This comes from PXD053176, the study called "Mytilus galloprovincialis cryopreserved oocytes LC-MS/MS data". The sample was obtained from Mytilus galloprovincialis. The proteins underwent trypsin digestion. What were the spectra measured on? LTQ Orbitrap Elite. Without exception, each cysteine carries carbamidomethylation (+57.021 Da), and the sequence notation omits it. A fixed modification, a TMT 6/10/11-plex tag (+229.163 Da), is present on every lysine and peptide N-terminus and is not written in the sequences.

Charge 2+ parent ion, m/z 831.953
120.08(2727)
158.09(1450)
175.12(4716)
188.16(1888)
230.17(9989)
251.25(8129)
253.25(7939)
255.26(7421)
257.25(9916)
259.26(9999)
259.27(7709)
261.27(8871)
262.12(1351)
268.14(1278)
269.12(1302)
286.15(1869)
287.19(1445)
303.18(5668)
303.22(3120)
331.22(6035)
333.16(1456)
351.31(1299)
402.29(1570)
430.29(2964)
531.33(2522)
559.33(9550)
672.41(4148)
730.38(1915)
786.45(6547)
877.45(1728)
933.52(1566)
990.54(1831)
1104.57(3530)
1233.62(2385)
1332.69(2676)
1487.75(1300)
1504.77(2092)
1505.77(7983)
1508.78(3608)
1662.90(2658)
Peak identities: [(175.12, "y1 +R"), (303.18, "y2 +Q"), (730.38, "y6"), (877.45, "y7 +F"), (1104.57, "y9 +IN"), (1233.62, "y10 +E"), (1332.69, "y11 +V"), (331.22, "b1 +T"), (430.29, "b2 +V"), (559.33, "b3 +E"), (672.41, "b4 +I"), (786.45, "b5 +N"), (933.52, "b6 +F"), (990.54, "b7 +G"), (158.09, "y1-NH3"), (286.15, "y2-NH3"), (303.22, "a1"), (402.29, "a2"), (531.33, "a3"), (1662.90, "precursor"), (262.12, "internal NF"), (333.16, "internal FGQ"), (120.08, "Imm-F"), (230.17, "whole tag")]
Candidate: TVEINFGQLEQR
Confidence: 99%
Cleavages seen: 9 of 11 | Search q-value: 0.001 | Protein's organism: Mytilus galloprovincialis | Neutral mass: 1661.891 Da | Peptide ends: one end was not made by the enzyme